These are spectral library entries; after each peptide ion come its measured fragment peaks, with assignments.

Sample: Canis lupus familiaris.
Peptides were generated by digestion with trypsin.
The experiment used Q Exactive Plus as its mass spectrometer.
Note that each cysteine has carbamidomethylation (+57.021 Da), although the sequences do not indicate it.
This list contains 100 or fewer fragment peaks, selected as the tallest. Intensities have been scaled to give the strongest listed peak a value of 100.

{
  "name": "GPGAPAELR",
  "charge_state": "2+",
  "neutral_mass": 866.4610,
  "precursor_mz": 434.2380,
  "mz": [713.395, 656.370, 654.364, 623.314, 618.321, 615.383, 585.336, 541.284, 505.232, 500.356, 488.283, 470.207, 460.250, 436.201, 425.230, 417.240, 416.723, 411.224, 405.725, 387.271, 376.723, 373.207, 373.103, 354.175, 347.166, 331.092, 327.097, 317.172, 310.105, 303.098, 298.139, 293.172, 288.203, 283.140, 277.155, 274.185, 262.139, 255.145, 253.093, 249.160, 247.107, 244.164, 244.092, 243.135, 240.134, 232.140, 232.113, 231.096, 229.117, 226.118, 223.107, 216.098, 215.139, 212.103, 211.143, 201.123, 195.088, 187.144, 185.055, 184.108, 181.096, 178.087, 175.119, 173.128, 172.108, 171.076, 169.097, 167.093, 159.077, 157.061, 155.081, 153.102, 147.113, 145.097, 143.118, 141.102, 139.086, 138.066, 136.076, 136.065, 133.043, 129.102, 129.066, 127.087, 120.081, 116.070, 115.087, 113.071, 112.087, 110.072, 102.055, 101.071, 88.040, 87.056, 86.097, 84.081, 74.061, 72.081, 71.050, 70.066],
  "RelativeIntensity": [23, 5, 3, 9, 2, 7, 66, 2, 2, 4, 6, 2, 10, 2, 3, 2, 2, 2, 4, 2, 4, 2, 2, 5, 11, 2, 2, 2, 2, 3, 8, 7, 22, 14, 2, 2, 2, 41, 2, 4, 3, 6, 7, 2, 2, 31, 3, 2, 2, 9, 2, 12, 4, 45, 3, 3, 2, 7, 3, 2, 10, 2, 36, 3, 2, 4, 7, 2, 2, 2, 33, 7, 16, 7, 6, 5, 3, 2, 32, 2, 4, 27, 2, 43, 10, 5, 5, 2, 5, 29, 14, 7, 9, 9, 44, 18, 5, 21, 7, 100],
  "annotation": ["y7", "y6", "", "", "", "", "y5", "", "", "", "y4", "", "", "", "p-H2O++", "", "", "internal PAEL", "y8++", "", "", "", "", "", "", "", "", "", "", "", "internal PAE", "y5++", "y2", "b4", "", "", "", "a4", "", "", "", "", "", "internal EL", "internal APA", "", "", "", "", "internal PGA", "", "", "internal EL-CO", "b3", "", "", "", "", "", "a3", "", "", "y1", "", "", "", "internal AP", "", "", "", "b2", "", "", "", "", "internal AP-CO", "", "", "", "", "", "", "internal GA", "a2", "", "", "", "", "imm R-NH3", "", "imm E", "internal GA-CO", "", "", "imm L/I", "", "", "", "", "imm P"]
}
P(correct): 0.99

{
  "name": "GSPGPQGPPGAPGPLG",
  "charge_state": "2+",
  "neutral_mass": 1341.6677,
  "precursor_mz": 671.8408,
  "mz": [1114.464, 1097.448, 1096.446, 1058.274, 1057.503, 986.410, 968.393, 913.450, 911.225, 903.432, 867.402, 857.363, 840.180, 832.392, 819.441, 786.326, 762.414, 759.379, 744.397, 731.381, 711.140, 688.344, 678.323, 665.370, 657.284, 605.304, 581.266, 548.731, 548.199, 534.267, 528.245, 524.248, 506.232, 477.245, 477.163, 467.224, 459.152, 441.164, 440.250, 437.214, 398.205, 397.219, 380.193, 365.218, 356.194, 352.198, 348.119, 343.198, 337.224, 330.130, 329.146, 323.172, 321.155, 312.118, 310.177, 307.143, 299.136, 295.177, 286.176, 285.156, 283.140, 269.161, 259.092, 258.144, 258.109, 252.134, 242.151, 241.081, 240.171, 230.113, 228.134, 226.118, 224.103, 219.116, 211.144, 202.050, 201.087, 200.139, 189.124, 185.129, 183.149, 175.119, 174.055, 173.092, 171.113, 155.118, 155.081, 147.113, 143.118, 141.102, 136.076, 129.102, 129.066, 127.087, 120.081, 116.071, 115.087, 110.072, 102.055, 101.071],
  "RelativeIntensity": [7, 12, 5, 4, 14, 16, 6, 9, 7, 19, 4, 19, 4, 4, 7, 9, 17, 21, 3, 5, 4, 5, 4, 6, 14, 5, 7, 8, 4, 14, 15, 9, 8, 7, 4, 4, 5, 5, 100, 10, 4, 5, 36, 26, 11, 7, 6, 23, 34, 3, 4, 14, 5, 8, 16, 3, 5, 3, 57, 4, 10, 14, 5, 4, 10, 28, 5, 11, 7, 5, 22, 18, 4, 14, 24, 6, 10, 88, 6, 4, 32, 9, 7, 8, 6, 23, 44, 18, 6, 8, 12, 18, 5, 12, 13, 4, 6, 12, 7, 29],
  "annotation": ["", "", "", "", "b13", "", "", "", "", "b11", "", "", "", "b10", "y10", "", "y9", "", "", "", "", "", "b8", "y8", "", "", "b7", "", "", "internal PGPQGP", "", "b6", "b6-H2O", "internal PQGPP", "", "", "", "", "y5", "internal PGPQG", "", "", "internal PGPQ", "internal PGPL", "", "", "", "y4", "", "", "", "internal PPGA", "", "", "", "", "b4", "", "y3", "", "internal GPQ", "", "", "", "", "internal PGP", "", "", "", "", "", "internal PGA", "b3-H2O", "", "", "", "", "", "y2", "", "", "", "", "", "y2-H2O", "", "", "", "", "", "", "", "", "", "", "", "", "", "", "imm Q"]
}
P(correct): 0.99

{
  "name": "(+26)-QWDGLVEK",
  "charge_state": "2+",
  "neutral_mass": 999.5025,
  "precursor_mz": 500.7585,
  "mz": [929.468, 846.438, 842.010, 757.443, 747.396, 660.355, 626.291, 612.424, 608.267, 600.330, 598.298, 583.344, 583.257, 575.329, 563.256, 545.328, 513.292, 513.209, 512.294, 496.182, 488.305, 470.168, 456.187, 439.157, 430.233, 428.264, 385.207, 375.224, 372.268, 359.135, 341.158, 338.216, 324.134, 313.166, 298.118, 296.139, 288.202, 286.139, 276.155, 270.181, 261.160, 258.145, 254.150, 233.165, 229.118, 227.176, 227.102, 225.100, 221.128, 215.139, 213.160, 213.103, 211.144, 207.111, 201.124, 199.108, 187.087, 185.165, 185.107, 183.150, 182.093, 179.081, 175.119, 173.128, 172.133, 171.113, 170.060, 168.081, 167.082, 159.091, 158.096, 157.133, 156.078, 155.082, 153.066, 147.113, 145.061, 144.081, 143.118, 139.087, 136.076, 130.075, 130.065, 129.066, 127.087, 120.081, 112.112, 110.071, 102.055, 101.108, 101.071, 88.040, 87.056, 86.097, 84.081, 84.045, 82.066, 72.081, 71.050, 70.066],
  "RelativeIntensity": [2, 2, 2, 3, 3, 24, 2, 4, 2, 2, 2, 3, 2, 2, 2, 16, 3, 7, 3, 7, 3, 5, 3, 3, 9, 2, 5, 15, 3, 2, 3, 3, 15, 7, 4, 18, 9, 21, 23, 4, 3, 35, 3, 5, 5, 2, 3, 2, 2, 3, 3, 17, 2, 2, 5, 3, 2, 2, 7, 3, 2, 4, 12, 9, 2, 5, 4, 15, 4, 12, 19, 2, 16, 12, 2, 32, 2, 5, 3, 5, 5, 2, 35, 5, 15, 16, 2, 10, 11, 2, 5, 3, 3, 100, 20, 15, 3, 29, 20, 36],
  "annotation": ["", "y7", "", "", "", "y6", "b5", "", "", "", "a5", "", "", "", "", "y5", "", "b4", "", "b4-NH3", "y4", "", "b3", "b3-NH3", "", "", "internal DGLV", "y3", "", "internal WDG", "b2", "", "b2-NH3", "a2", "", "", "", "internal DGL", "y2", "internal GLV", "", "y2-H2O", "", "", "internal VE", "", "", "", "", "", "internal LV", "", "", "", "internal VE-CO", "", "", "internal LV-CO", "", "", "", "", "", "", "", "internal GL", "", "", "", "imm W", "", "", "", "b1", "", "y1", "", "", "internal GL-CO", "", "", "", "", "", "a1", "", "", "", "imm E", "imm K", "imm Q", "imm D", "", "imm L/I", "imm K-NH3", "imm E-H2O", "", "imm V", "", ""]
}
P(correct): 0.90